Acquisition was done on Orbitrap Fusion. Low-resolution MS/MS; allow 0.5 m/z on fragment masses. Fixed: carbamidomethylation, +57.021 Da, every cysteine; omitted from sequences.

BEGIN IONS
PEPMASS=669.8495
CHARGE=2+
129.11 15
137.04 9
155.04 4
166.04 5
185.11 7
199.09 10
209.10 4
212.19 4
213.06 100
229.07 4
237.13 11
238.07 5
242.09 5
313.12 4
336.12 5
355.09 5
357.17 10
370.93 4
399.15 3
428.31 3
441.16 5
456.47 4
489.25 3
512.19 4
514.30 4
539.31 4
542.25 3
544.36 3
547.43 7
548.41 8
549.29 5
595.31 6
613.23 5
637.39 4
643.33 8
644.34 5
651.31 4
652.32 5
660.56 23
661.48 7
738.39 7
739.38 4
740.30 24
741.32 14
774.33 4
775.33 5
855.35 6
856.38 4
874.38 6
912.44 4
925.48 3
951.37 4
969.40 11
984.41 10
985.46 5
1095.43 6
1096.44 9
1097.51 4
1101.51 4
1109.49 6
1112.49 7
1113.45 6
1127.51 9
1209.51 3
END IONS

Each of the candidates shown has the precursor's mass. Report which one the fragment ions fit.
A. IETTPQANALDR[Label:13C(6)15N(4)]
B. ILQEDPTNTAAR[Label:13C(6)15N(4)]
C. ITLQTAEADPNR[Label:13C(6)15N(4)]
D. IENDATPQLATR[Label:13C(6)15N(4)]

B fits best. Matched b and y ion counts: 8 for A, 11 for B, 3 for C and 8 for D.

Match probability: 99%
Labelled peaks:
mz,ion
185.11,y1
199.09,a2
209.10,b2-18
355.09,b3
542.25,y5
613.23,y11^2+
643.33,y6
660.56,precursor-18^2+
740.30,y7
741.32,y7 isotope
855.35,y8
856.38,y8 isotope
984.41,y9
985.46,y9 isotope
1095.43,y10-17
1112.49,y10
1113.45,y10 isotope